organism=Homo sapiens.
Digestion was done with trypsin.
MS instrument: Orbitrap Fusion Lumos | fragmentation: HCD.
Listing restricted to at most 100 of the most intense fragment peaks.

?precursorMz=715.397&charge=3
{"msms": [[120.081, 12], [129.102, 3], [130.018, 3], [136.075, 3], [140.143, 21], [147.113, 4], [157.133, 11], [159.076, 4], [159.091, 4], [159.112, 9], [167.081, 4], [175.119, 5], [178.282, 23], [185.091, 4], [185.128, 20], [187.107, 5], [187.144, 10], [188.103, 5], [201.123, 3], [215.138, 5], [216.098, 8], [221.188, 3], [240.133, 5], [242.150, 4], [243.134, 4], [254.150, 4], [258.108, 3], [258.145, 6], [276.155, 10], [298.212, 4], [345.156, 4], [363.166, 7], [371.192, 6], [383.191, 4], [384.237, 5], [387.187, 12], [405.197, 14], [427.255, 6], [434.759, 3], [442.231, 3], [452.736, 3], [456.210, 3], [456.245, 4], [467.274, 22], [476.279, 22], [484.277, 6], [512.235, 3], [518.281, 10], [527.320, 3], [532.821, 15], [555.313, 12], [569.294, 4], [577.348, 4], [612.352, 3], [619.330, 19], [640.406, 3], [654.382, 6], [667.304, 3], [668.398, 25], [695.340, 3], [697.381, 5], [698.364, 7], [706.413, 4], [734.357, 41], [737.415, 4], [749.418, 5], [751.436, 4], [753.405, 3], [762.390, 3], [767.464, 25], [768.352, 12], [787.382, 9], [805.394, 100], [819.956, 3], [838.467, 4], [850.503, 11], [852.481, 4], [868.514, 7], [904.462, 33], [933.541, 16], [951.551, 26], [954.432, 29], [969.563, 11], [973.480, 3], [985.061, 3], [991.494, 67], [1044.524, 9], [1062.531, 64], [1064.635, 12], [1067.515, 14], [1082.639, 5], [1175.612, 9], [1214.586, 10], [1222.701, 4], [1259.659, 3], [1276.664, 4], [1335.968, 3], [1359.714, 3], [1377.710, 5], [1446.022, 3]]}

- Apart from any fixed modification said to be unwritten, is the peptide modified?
  No reportable modification.

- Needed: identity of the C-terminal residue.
  Lysine, K.

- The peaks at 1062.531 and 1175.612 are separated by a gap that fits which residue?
  The two peaks differ by 113.081; this matches leucine or isoleucine (L/I), residue mass 113.084.

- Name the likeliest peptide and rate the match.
  #1 LALEQLVTTIASVADTIEEK | 0.99

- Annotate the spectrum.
  y1-H2O at 129.102; y1 at 147.113; a2 at 157.133; AS internal at 159.076; SV-CO internal at 159.112; b2 at 185.128; SV internal at 187.107; TI-CO internal at 187.144; VT internal at 201.123; TI internal at 215.138; QL internal at 242.150; LE internal at 243.134; EQ internal at 258.108; y2-H2O at 258.145; y2 at 276.155; b3 at 298.212; LEQ internal at 371.192; y3-H2O at 387.187; y3 at 405.197; b4 at 427.255; ALEQ internal at 442.231; y8++ at 452.736; LEQL internal at 484.277; y4 at 518.281; a5 at 527.320; b5 at 555.313; y5 at 619.330; a6 at 640.406; b6 at 668.398; y6 at 734.357; b7 at 767.464; y7-H2O at 787.382; y7 at 805.394; b8-H2O at 850.503; b8 at 868.514; y8 at 904.462; b9-H2O at 951.551; b9 at 969.563; y9-H2O at 973.480; y9 at 991.494; y10-H2O at 1044.524; y10 at 1062.531; b10-H2O at 1064.635; b10 at 1082.639; y11 at 1175.612; b12-H2O at 1222.701; y12 at 1276.664; y13 at 1377.710

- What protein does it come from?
  Ran-binding protein 6 (RANBP6, O60518), residues 515 to 534.

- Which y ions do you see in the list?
  y1, y2, y3, y4, y5, y6, y7, y8, y9, y10, y11, y12 and y13.

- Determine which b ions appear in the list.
  b2, b3, b4, b5, b6, b7, b8, b9 and b10.